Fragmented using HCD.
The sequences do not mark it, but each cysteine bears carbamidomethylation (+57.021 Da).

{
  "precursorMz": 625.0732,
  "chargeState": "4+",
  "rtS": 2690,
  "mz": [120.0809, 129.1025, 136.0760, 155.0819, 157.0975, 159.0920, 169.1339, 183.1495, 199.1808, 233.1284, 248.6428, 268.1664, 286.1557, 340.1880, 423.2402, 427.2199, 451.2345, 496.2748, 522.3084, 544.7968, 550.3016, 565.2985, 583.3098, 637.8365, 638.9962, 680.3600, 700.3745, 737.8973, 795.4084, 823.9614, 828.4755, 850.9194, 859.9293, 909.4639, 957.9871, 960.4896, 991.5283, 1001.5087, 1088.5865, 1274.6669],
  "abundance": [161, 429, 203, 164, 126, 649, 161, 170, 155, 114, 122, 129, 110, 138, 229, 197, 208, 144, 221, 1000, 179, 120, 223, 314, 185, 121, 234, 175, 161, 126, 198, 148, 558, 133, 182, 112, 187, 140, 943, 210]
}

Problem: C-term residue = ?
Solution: The residue is lysine (K).

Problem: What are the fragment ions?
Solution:
700.37  y6
828.48  y7 +K
991.53  y8 +Y
1088.59  y9 +P
544.80  y9++
1274.67  y10 +W
637.84  y10++
737.90  y12++ +SL
795.41  y13++ +D
859.93  y14++ +E
909.46  y15++ +V
957.99  y16++ +P
639.00  y16+++
1001.51  y17++ +S
157.10  b2 +VG
496.27  b5 +PLE
583.31  b6 +S
680.36  b7 +P
850.92  y14-H2O++
565.30  b6-H2O
129.10  a2
155.08  internal GP
268.17  internal GPL
340.19  internal PLE
427.22  internal PLES
136.08  Imm-Y
159.09  Imm-W

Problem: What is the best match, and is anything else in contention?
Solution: VGPLESPVEDSLWPYKGRPENK, confident, 99%

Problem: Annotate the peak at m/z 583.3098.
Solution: Peak at m/z 583.3098, assigned b6: the first 6 residues (VGPLES), charge 1+.